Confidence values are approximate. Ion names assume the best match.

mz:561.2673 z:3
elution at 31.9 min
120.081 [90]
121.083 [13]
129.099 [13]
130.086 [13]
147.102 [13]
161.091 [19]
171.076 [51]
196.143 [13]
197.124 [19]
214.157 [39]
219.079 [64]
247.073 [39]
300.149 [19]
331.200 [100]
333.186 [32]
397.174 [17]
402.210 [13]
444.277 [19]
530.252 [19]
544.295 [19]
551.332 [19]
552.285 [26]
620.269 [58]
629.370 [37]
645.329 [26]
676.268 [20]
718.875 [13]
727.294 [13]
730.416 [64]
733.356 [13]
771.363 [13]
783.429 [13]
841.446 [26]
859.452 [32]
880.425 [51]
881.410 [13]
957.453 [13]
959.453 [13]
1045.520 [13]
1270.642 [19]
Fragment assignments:
ion	m/z
y3 +PSK	331.200
y4 +L	444.277
y6 +AN	629.370
y7 +T	730.416
y8 +E	859.452
b2 +DM	247.073
b6	676.268
y1-NH3	130.086
y8-H2O	841.446
y10-H2O	1045.520
y12-H2O	1270.642
a2	219.079
imm(F)	120.081
imm(F) 13C	121.083
Candidate: DMFPQGFETANLPSK [99%]
Theoretical neutral mass: 1680.7818 Da
Precursor mass error: -1.0 ppm
Intensity explained: 49%
Cleavages seen: 7 of 14
Measured neutral mass: 1680.780 Da
Order taken from the database: D1-M2, F3-G6, A10-N11, P13-K15

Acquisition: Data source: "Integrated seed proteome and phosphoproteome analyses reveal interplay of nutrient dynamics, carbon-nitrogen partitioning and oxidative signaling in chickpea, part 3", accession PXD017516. The sample was prepared from Cicer arietinum. Recorded for this sample: material: seed; extract: TiO2 phosphopeptide enrichment. The protease here was trypsin. Instrument: TripleTOF 6600.